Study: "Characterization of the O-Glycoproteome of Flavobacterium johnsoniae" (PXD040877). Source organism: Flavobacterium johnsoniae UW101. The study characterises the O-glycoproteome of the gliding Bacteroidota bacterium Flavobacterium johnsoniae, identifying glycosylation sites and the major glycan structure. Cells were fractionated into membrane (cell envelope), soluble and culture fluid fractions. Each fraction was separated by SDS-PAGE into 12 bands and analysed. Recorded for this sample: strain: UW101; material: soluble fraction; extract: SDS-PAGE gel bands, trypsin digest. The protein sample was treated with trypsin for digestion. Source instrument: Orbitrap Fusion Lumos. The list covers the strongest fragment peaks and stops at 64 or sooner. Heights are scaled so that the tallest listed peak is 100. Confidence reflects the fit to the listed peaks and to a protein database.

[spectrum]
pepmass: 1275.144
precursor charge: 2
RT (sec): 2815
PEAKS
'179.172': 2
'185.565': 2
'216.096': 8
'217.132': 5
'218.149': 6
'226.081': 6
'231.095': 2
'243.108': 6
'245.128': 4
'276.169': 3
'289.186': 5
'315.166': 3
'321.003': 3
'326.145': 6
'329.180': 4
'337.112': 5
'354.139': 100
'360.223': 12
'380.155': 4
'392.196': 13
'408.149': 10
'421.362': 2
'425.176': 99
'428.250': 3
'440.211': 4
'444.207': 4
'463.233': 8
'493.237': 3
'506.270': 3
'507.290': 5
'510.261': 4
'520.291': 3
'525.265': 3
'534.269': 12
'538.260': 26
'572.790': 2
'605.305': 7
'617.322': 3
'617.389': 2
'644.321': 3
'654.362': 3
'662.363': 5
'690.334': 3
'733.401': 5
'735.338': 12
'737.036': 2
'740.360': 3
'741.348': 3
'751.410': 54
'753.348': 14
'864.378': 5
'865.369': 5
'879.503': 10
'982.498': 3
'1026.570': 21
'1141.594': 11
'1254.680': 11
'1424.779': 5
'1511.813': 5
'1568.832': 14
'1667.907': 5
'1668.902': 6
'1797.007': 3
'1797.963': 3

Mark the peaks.
216.096 = internal NT | 217.132 = internal PF-28 | 218.149 = y2 | 226.081 = b2 | 231.095 = internal TE | 243.108 = internal NQ | 245.128 = internal PF | 276.169 = internal FK | 289.186 = y3 | 315.166 = internal GSGL | 326.145 = a3 | 329.180 = internal LNT | 337.112 = b3-17 | 354.139 = b3 | 360.223 = y4 | 392.196 = internal PFF | 408.149 = b4-17 | 425.176 = b4 | 444.207 = internal NTEV | 463.233 = internal PFFA | 507.290 = y5 | 510.261 = a5 | 520.291 = internal FKPF | 534.269 = internal PFFAA | 538.260 = b5 | 605.305 = internal PFFAAA | 654.362 = y6 | 735.338 = b7-18 | 751.410 = y7 | 753.348 = b7 | 864.378 = b8-18 | 865.369 = b8-17 | 879.503 = y8 | 1026.570 = y9 | 1141.594 = y10 | 1254.680 = y11 | 1424.779 = y13 | 1511.813 = y14 | 1568.832 = y15 | 1667.907 = y16 | 1668.902 = y16 iso1

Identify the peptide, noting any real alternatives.
(pyro)-QNQALNTEVGSGLIDFKPFFAAAK - 99%

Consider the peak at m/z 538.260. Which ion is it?
The peak at m/z 538.260 is b5: the first 5 residues (QNQAL), charge 1+.

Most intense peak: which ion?
m/z 354.139: b3, the first 3 residues (QNQ), charge 1+.

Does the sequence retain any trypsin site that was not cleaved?
The peptide contains none.